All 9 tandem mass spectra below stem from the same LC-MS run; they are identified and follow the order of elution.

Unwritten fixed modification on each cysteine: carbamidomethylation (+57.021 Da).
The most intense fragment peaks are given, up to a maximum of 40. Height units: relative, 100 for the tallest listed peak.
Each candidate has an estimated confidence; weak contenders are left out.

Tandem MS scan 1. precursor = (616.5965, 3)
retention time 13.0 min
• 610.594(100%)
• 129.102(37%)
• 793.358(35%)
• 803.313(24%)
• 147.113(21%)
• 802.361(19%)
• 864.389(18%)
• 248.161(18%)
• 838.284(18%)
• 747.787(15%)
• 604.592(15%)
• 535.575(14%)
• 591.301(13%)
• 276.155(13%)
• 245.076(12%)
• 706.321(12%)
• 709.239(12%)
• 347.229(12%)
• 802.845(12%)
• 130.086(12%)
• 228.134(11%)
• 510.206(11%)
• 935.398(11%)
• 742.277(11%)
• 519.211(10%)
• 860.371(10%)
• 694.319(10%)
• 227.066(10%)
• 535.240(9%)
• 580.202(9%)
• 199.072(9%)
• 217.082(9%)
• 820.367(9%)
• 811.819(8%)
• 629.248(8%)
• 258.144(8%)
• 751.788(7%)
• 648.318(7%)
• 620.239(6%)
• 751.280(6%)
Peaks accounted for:
- prec-H2O(3+), 610.594
- y_1-H2O, 129.102
- y_7, 793.358
- y_1, 147.113
- y_14(2+), 802.361
- y_8, 864.389
- y_2, 248.161
- b_7-H2O, 838.284
- y_14(3+) iso1, 535.575
- y_5, 591.301
- b_2, 245.076
- y_6, 706.321
- b_6-H2O, 709.239
- y_3, 347.229
- y_1-NH3, 130.086
- b_13-H2O(2+), 742.277
- b_9-H2O(2+), 519.211
- y_12(2+), 694.319
- b_2-H2O, 227.066
- y_14(3+), 535.240
- b_5-H2O, 580.202
- a_2, 217.082
- b_11(2+), 629.248
- int(EK), 258.144
- b_13(2+) iso1, 751.788
- b_11-H2O(2+), 620.239
- b_13(2+), 751.280
Peptide call: EDTDHEEKASN[Deamidated]EDVTK, high
Formula: C73H114N20O36; Precursor mass error: -1.5 ppm; Intensity explained: 75%; Backbone bonds with an ion: 9 of 15; Protein: PC4 and SFRS1-interacting protein (PSIP1, O75475); Taxon: Homo sapiens; Order not fixed by the main ion series: E1-D2, T3-D4, H5-K8, E12-D13

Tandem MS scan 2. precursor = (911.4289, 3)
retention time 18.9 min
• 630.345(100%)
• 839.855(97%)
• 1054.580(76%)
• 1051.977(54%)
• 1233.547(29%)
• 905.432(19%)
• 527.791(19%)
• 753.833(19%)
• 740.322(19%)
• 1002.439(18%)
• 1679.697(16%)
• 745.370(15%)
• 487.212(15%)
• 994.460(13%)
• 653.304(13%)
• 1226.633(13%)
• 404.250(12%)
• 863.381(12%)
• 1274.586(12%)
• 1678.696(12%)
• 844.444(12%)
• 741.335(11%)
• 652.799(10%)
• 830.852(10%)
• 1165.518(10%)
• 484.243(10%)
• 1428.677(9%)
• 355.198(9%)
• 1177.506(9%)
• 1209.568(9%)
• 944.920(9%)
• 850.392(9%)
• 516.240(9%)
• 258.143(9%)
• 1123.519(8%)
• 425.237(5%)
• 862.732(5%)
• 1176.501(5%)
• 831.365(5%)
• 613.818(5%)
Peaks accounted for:
- y_5, 630.345
- b_16(2+), 839.855
- y_9, 1054.580
- b_20(2+), 1051.977
- prec-H2O(3+), 905.432
- y_9(2+), 527.791
- b_14(2+), 753.833
- b_16 iso1, 1679.697
- y_6, 745.370
- b_5, 487.212
- b_19(2+), 994.460
- b_12(2+) iso1, 653.304
- y_11, 1226.633
- y_3, 404.250
- b_16, 1678.696
- y_7, 844.444
- b_12(2+), 652.799
- b_16-H2O(2+), 830.852
- int(PEKE), 484.243
- y_13, 1428.677
- int(PEK), 355.198
- y_22(2+), 1209.568
- b_18(2+), 944.920
- y_2-H2O, 258.143
- y_20(2+), 1123.519
- int(DPIV), 425.237
- b_11, 1176.501
- y_11(2+), 613.818
Peptide call: GKEGDSEKESEKSDGDPIVDPEKEK, fairly high
Formula: C112H182N30O49; Precursor mass error: -0.8 ppm; Intensity explained: 80%; Backbone bonds with an ion: 10 of 24; Protein: SWI/SNF complex subunit SMARCC2 (SMARCC2, Q8TAQ2); Taxon: Homo sapiens; Order not fixed by the main ion series: G1-E3, G4-D5, S6-E11, S13-D14, G15-D16, P17-I18, P21-E22, K23-K25

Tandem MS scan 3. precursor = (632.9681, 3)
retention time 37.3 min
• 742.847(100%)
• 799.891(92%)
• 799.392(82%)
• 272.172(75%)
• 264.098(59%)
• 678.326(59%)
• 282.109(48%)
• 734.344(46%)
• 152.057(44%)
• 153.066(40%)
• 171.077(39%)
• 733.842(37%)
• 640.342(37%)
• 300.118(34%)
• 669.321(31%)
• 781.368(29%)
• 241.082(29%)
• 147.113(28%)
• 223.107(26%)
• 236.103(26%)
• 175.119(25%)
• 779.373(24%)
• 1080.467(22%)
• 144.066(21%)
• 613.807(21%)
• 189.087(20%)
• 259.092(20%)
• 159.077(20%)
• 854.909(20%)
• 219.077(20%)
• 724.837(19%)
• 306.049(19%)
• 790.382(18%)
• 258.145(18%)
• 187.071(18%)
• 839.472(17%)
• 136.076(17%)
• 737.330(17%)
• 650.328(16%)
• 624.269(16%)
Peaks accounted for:
- y_12(2+), 742.847
- y_13(2+) iso1, 799.891
- y_13(2+), 799.392
- y_11(2+), 678.326
- b_2-H2O, 282.109
- y_12-H2O(2+) iso1, 734.344
- y_12-H2O(2+), 733.842
- y_5, 640.342
- b_2, 300.118
- y_11-H2O(2+), 669.321
- int(EE-H2O), 241.082
- y_1, 147.113
- a_1, 144.066
- y_10(2+), 613.807
- int(EE), 259.092
- y_14-NH3(2+), 854.909
- y_13-H2O(2+), 790.382
- y_2-H2O, 258.145
- y_7, 839.472
Peptide call: [Acetyl]-EQLEEEEEAKHNLEK, high
Formula: C79H125N21O33; Precursor mass error: +4.0 ppm; Intensity explained: 56%; Backbone bonds with an ion: 7 of 14; Protein: Myosin-9 (MYH9, P35579); Taxon: Homo sapiens; Order not fixed by the main ion series: E1-Q2, A9-K10, H11-E14

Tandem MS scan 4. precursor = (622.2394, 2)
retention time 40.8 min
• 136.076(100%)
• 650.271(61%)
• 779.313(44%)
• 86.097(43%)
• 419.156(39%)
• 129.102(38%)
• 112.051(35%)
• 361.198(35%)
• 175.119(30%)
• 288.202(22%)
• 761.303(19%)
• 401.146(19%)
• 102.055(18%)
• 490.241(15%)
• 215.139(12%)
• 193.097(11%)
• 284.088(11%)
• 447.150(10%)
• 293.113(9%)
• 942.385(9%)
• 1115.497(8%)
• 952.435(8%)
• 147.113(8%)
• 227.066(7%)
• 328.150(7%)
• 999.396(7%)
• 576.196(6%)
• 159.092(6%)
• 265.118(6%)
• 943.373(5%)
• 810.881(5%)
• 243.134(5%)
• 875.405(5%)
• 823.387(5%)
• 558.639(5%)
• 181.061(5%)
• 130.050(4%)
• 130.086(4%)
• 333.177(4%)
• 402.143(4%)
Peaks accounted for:
- Imm-Y, 136.076
- y_4, 650.271
- y_5, 779.313
- y_2, 361.198
- y_1, 175.119
- y_5-H2O, 761.303
- a_1, 102.055
- y_3, 490.241
- b_3-H2O, 284.088
- b_4-H2O, 447.150
- int(YE), 293.113
- y_6, 942.385
- b_2-H2O, 227.066
- y_7, 999.396
- b_5-H2O, 576.196
- Imm-W, 159.092
- int(YE-CO), 265.118
Peptide call: EN[Deamidated]GYECEWR, high
Formula: C52H70N14O20S; Precursor mass error: +2.5 ppm; Intensity explained: 56%; Backbone bonds with an ion: 7 of 8; Protein: von Willebrand factor (VWF, P04275); Taxon: Homo sapiens; Order not fixed by the main ion series: E1-N2

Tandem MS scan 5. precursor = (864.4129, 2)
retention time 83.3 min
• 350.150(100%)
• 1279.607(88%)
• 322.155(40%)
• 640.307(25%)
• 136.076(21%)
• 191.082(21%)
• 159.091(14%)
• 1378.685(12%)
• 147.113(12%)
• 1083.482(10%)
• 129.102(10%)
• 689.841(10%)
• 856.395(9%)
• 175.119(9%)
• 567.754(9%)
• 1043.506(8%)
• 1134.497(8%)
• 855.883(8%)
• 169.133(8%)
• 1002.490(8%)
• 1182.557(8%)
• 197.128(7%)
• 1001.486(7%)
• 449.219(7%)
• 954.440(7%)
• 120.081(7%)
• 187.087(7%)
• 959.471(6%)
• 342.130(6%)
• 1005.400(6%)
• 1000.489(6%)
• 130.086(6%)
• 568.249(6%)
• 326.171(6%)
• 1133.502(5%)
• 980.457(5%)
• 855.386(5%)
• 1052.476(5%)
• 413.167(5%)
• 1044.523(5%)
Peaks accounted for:
- b_2, 350.150
- y_10, 1279.607
- a_2, 322.155
- y_10(2+), 640.307
- Imm-Y, 136.076
- Imm-W, 159.091
- y_11, 1378.685
- y_1, 147.113
- y_8, 1083.482
- y_1-H2O, 129.102
- y_11(2+), 689.841
- int(VP-CO), 169.133
- y_9, 1182.557
- int(VP), 197.128
- b_3, 449.219
- y_7, 954.440
- y_1-NH3, 130.086
- int(PVE), 326.171
Peptide call: YWVPVEYEEEEKK, high
Formula: C81H114N16O26; Precursor mass error: +1.3 ppm; Intensity explained: 71%; Backbone bonds with an ion: 6 of 12; Protein: Protein flightless-1 homolog (FLII, Q13045); Taxon: Homo sapiens; Order not fixed by the main ion series: Y1-W2, Y7-K12

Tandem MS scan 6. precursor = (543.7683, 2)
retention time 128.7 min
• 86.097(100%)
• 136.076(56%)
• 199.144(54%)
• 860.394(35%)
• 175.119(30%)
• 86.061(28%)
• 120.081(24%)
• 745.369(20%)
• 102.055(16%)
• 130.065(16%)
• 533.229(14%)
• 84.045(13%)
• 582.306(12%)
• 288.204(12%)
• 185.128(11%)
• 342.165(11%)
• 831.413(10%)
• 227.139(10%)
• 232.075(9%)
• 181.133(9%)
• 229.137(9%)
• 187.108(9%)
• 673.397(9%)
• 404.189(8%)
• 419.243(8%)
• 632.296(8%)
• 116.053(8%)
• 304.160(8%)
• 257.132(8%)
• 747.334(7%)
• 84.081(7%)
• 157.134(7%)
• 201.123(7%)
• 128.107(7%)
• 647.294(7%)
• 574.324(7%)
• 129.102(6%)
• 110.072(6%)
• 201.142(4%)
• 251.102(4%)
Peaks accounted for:
- Imm-L/I, 86.097
- Imm-Y, 136.076
- a_2, 199.144
- y_6, 860.394
- y_1, 175.119
- a_1, 86.061
- y_5, 745.369
- y_4, 582.306
- y_2, 288.204
- b_3, 342.165
- b_2, 227.139
- y_3, 419.243
Peptide call: [Acetyl]-ALDYYMLR, high
Formula: C50H75N11O14S; Precursor mass error: +0.4 ppm; Intensity explained: 59%; Backbone bonds with an ion: 6 of 7; Protein: Talin-1 (TLN1, Q9Y490); Taxon: Homo sapiens; Order not fixed by the main ion series: A1-L2

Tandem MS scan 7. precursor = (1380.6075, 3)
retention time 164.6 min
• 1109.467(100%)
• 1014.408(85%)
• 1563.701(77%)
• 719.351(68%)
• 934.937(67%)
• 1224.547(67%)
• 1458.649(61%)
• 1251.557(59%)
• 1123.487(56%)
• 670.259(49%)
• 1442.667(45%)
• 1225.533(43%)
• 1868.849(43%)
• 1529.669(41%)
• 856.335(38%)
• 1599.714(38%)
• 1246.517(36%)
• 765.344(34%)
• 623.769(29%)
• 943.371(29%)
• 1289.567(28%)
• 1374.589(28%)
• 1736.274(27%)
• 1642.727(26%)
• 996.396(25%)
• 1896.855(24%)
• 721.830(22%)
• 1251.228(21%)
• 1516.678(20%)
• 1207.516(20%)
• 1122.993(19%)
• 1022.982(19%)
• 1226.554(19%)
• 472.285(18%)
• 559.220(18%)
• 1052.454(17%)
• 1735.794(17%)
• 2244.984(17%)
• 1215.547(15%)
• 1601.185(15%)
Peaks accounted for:
- y_10, 1109.467
- b_9, 1014.408
- y_28(2+), 1563.701
- y_6, 719.351
- y_17(2+), 934.937
- b_11, 1224.547
- y_26(2+), 1458.649
- y_34(3+) iso1, 1251.557
- b_6, 670.259
- y_13, 1442.667
- y_17, 1868.849
- y_14, 1529.669
- b_7, 856.335
- y_11, 1246.517
- y_14(2+), 765.344
- y_11(2+), 623.769
- b_8, 943.371
- y_35(3+), 1289.567
- prec-H2O(3+), 1374.589
- y_30(2+), 1642.727
- b_9-H2O, 996.396
- y_13(2+), 721.830
- y_34(3+), 1251.228
- y_20(2+), 1122.993
- y_4, 472.285
- int(PTCEA), 559.220
- y_9, 1052.454
- y_31(2+), 1735.794
- y_20, 2244.984
Peptide call: CIDSGHWSAPLPTCEAISCEPLESPVHGSMDCSPSLR, fairly high
Formula: C172H267N49O60S5; Precursor mass error: +1.3 ppm; Intensity explained: 80%; Backbone bonds with an ion: 16 of 36; Protein: P-selectin (SELP, P16109); Taxon: Homo sapiens; Order not fixed by the main ion series: C1-I2, S4-H6, P10-L11, P12-I17, S18-E20, P21-E23, P25-V26, S29-D31, C32-S33, P34-R37

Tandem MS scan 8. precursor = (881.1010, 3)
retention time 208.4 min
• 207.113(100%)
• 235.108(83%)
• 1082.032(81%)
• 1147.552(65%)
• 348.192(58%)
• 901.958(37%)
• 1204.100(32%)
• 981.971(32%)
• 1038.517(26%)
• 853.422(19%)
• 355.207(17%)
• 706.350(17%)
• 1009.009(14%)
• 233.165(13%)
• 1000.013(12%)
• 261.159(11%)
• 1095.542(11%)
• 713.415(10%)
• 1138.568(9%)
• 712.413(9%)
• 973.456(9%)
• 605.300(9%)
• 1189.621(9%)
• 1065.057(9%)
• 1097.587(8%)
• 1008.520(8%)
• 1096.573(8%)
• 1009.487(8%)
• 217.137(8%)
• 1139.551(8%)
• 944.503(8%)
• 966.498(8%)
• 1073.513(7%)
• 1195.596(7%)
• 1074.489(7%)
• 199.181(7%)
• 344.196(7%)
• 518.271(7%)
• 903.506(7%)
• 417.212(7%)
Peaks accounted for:
- a_2, 207.113
- b_2, 235.108
- y_18(2+), 1082.032
- y_19(2+), 1147.552
- b_3, 348.192
- y_15(2+), 901.958
- y_20(2+), 1204.100
- y_16(2+), 981.971
- y_17(2+), 1038.517
- y_7, 853.422
- y_3, 355.207
- y_6, 706.350
- int(FL-CO), 233.165
- int(FL), 261.159
- y_9, 1095.542
- y_16-NH3(2+), 973.456
- y_5, 605.300
- y_8, 966.498
- y_18-NH3(2+), 1073.513
- y_4, 518.271
Peptide call: SFLMSLCPRPEIDEIFTSYHAK, high
Formula: C119H181N29O35S2; Precursor mass error: +3.6 ppm; Intensity explained: 79%; Backbone bonds with an ion: 13 of 21; Protein: 1-phosphatidylinositol 4,5-bisphosphate phosphodiesterase beta-2 (PLCB2, Q00722); Taxon: Homo sapiens; Order not fixed by the main ion series: S1-F2, P8-D13, H20-K22

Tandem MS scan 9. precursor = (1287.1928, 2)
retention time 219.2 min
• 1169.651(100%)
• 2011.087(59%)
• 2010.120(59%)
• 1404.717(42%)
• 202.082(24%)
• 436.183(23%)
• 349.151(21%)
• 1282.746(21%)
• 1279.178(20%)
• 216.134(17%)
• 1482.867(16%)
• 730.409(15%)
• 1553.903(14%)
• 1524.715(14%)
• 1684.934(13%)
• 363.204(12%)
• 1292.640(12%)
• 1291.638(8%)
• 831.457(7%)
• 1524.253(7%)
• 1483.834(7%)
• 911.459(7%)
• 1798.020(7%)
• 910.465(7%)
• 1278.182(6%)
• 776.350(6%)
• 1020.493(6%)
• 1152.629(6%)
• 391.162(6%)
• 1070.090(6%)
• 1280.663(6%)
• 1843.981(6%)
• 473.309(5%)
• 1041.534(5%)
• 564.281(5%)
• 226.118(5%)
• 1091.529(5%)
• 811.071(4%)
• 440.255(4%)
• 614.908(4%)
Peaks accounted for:
- y_11, 1169.651
- y_19, 2010.120
- b_13, 1404.717
- b_2, 202.082
- b_4, 436.183
- b_3, 349.151
- y_12, 1282.746
- int(SK), 216.134
- y_14, 1482.867
- y_7, 730.409
- y_15, 1553.903
- y_16, 1684.934
- int(FSK), 363.204
- b_12 iso1, 1292.640
- b_12, 1291.638
- y_8, 831.457
- y_17, 1798.020
- prec-H2O(2+), 1278.182
- b_7, 776.350
- b_9, 1020.493
- y_11-NH3, 1152.629
- b_17, 1843.981
- y_4, 473.309
- b_5, 564.281
- int(PQ), 226.118
- b_10, 1091.529
- int(PQLT), 440.255
Peptide call: SNFSKPDLMASLLPQLTGAENVLK, high
Formula: C114H189N29O36S; Precursor mass error: +5.4 ppm; Intensity explained: 75%; Backbone bonds with an ion: 13 of 23; Protein: Nck-associated protein 1-like (NCKAP1L, P55160); Taxon: Homo sapiens; Order not fixed by the main ion series: S1-N2, P6-D7, S11-L12, P14-L16, G18-E20, N21-K24

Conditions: The material is from Homo sapiens. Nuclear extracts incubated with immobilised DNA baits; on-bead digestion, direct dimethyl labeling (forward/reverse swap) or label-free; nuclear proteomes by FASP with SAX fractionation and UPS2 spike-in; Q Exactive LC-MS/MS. The sample: material: peripheral blood mononuclear cell nuclear extract; treatment: none (nuclear proteome); extract: nuclear extract, FASP digest; method: label-free, SAX fractionation; fraction: SAX pH 3. The digesting enzyme was trypsin. The technique used to fragment the peptides was HCD.